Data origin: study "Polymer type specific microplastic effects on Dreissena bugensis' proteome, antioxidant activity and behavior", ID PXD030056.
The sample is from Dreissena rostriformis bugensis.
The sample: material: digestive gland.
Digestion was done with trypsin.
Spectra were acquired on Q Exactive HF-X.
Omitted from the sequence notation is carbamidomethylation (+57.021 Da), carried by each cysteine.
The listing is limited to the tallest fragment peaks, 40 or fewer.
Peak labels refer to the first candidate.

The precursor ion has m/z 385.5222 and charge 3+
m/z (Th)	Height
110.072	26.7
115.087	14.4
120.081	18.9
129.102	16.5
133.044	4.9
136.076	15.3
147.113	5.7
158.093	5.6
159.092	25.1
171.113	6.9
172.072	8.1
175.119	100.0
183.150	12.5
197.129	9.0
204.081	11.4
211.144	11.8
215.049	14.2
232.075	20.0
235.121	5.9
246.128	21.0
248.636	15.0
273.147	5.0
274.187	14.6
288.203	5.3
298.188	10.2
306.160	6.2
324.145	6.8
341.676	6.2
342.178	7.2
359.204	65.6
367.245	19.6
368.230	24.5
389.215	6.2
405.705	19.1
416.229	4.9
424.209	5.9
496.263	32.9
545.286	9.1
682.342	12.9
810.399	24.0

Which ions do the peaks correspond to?
175.119 y1, 359.204 y3, 496.263 y4, 110.072 imm(H), 159.092 imm(W), 810.399 y7, 232.075 b2, 405.705 y7²⁺, 248.636 y4²⁺, 682.342 y5, 204.081 a2, 342.178 y3-NH3, 171.113 internal IG, 324.145 internal WH, 341.676 y5²⁺, 235.121 internal HP, 158.093 y1-NH3, 133.044 imm(C(cam))

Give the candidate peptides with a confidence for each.
ACIGAWHPSR
Estimated confidence: 0.99
Close rivals: none found